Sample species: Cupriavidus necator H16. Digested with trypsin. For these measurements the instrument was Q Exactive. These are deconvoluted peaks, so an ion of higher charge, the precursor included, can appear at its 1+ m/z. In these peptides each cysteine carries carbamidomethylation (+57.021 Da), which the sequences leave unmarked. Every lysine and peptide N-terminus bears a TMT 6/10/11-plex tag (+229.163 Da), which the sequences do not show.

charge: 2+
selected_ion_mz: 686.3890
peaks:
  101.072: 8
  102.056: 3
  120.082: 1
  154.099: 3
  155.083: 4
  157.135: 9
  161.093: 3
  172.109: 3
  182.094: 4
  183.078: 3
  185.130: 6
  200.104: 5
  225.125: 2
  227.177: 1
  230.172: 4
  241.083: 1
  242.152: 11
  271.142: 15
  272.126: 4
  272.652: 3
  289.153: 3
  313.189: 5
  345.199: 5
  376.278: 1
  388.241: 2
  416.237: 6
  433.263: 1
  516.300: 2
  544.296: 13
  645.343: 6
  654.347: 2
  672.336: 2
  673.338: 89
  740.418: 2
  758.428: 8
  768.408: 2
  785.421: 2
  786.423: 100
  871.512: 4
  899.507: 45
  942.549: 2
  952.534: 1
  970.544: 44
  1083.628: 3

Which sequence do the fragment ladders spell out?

The precursor, m/z 686.3890 with charge state 2+, has neutral mass 1370.763 Da.

b ladder, starting at 1.007 for a proton, read from the N-terminus:
b1 345.199: +344.192 = D with the terminal +229.16
b2 416.237: +71.038 = A
b3 544.296: +128.059 = Q
b4 673.338: +129.042 = E
b5 786.423: +113.085 = L/I
b6 899.507: +113.084 = L/I
b7 970.544: +71.037 = A
b8 1083.628: +113.084 = L/I
How far from the last b ion to MH+ minus water? 270.13 = possibly N + R

These singly charged ions give only part of the sequence: DAQELLAL<270.13>. Any L could be I.

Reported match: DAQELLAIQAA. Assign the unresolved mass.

The gap of 270.13 is QAA, calculated 270.133.
Peptide mass: 1370.761 Da (calculated).

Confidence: 0.99
Explained peaks: 101.07 = imm(Q) | 102.06 = imm(E) | 157.14 = int LA-28 | 161.09 = y2 | 172.11 = int AQ-28 | 185.13 = int LA | 200.10 = int AQ | 227.18 = int LL | 230.17 = cleaved tag | 242.15 = int IQ | 271.14 = y3-18 | 272.13 = y3-17 | 289.15 = y3 | 313.19 = int AIQ | 345.20 = b1 | 388.24 = a2 | 416.24 = b2 | 516.30 = a3 | 544.30 = b3 | 645.34 = a4 | 673.34 = b4 | 758.43 = a5 | 768.41 = b5-18 | 786.42 = b5 | 871.51 = a6 | 899.51 = b6 | 942.55 = a7 | 952.53 = b7-18 | 970.54 = b7 | 1083.63 = b8